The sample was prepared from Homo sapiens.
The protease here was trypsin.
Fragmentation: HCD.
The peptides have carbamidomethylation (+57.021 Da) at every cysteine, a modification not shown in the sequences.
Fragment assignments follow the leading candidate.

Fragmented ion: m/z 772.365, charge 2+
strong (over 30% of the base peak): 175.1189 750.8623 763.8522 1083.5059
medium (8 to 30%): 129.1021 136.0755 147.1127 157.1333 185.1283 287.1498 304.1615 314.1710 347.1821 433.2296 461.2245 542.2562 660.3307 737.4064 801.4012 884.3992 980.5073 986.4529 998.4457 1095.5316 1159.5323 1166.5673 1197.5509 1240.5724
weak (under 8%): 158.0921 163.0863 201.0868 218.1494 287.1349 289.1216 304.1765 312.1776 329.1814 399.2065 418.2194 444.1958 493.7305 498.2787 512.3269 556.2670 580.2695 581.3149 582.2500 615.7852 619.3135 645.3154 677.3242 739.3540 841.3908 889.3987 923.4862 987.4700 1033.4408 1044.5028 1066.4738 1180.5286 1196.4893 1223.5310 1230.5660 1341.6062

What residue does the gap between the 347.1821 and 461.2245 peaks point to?
A gap of 114.0424 fits asparagine (N), residue mass 114.0429.

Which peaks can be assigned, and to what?
158.0921 (y1-NH3), 163.0863 (a1), 175.1189 (y1), 287.1349 (y2-NH3), 304.1615 (y2), 347.1821 (b2), 433.2296 (a3), 444.1958 (b3-NH3), 461.2245 (b3), 493.7305 (y9²⁺), 542.2562 (y10²⁺), 556.2670 (b10²⁺), 660.3307 (y5), 677.3242 (y12²⁺), 763.8522 (precursor-NH3²⁺), 884.3992 (b8), 889.3987 (y8), 986.4529 (y9), 998.4457 (b9), 1066.4738 (y10-NH3), 1083.5059 (y10), 1180.5286 (y11-NH3), 1197.5509 (y11), 1240.5724 (b11)

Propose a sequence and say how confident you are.
(+43.01)-FRNPPGGDNLEER (high, 99%)

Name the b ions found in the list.
b2, b3, b8, b9, b10 and b11.

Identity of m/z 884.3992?
The ion b8 accounts for m/z 884.3992: the first 8 residues (FRNPPGGD), charge 1+.

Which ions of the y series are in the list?
y1, y2, y5, y8, y9, y10, y11 and y12.